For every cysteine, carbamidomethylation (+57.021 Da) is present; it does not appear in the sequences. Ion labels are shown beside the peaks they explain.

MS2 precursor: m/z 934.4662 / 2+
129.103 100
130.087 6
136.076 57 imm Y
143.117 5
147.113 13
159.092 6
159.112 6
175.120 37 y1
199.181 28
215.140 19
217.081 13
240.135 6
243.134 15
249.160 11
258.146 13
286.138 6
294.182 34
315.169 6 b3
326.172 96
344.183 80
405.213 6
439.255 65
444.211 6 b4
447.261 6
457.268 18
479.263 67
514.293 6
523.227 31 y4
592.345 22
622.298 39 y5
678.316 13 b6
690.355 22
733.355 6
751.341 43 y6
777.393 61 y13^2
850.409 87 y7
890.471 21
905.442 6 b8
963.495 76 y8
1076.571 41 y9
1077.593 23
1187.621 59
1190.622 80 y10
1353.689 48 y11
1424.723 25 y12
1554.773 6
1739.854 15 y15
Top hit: KGEEAYNLIVEVSCTR
Confidence in the match: secure, 99%
Alternative assignments: none
Theoretical neutral mass: 1866.9146 Da
Precursor error: +1.8 ppm
Explained intensity: 46%
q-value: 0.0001
Residues the ladder does not order: G2-E3, S13-T15

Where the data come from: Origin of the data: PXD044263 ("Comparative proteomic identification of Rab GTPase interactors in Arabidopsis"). The sample analysed here came from Arabidopsis thaliana. Digestion: trypsin. MS instrument: Q Exactive.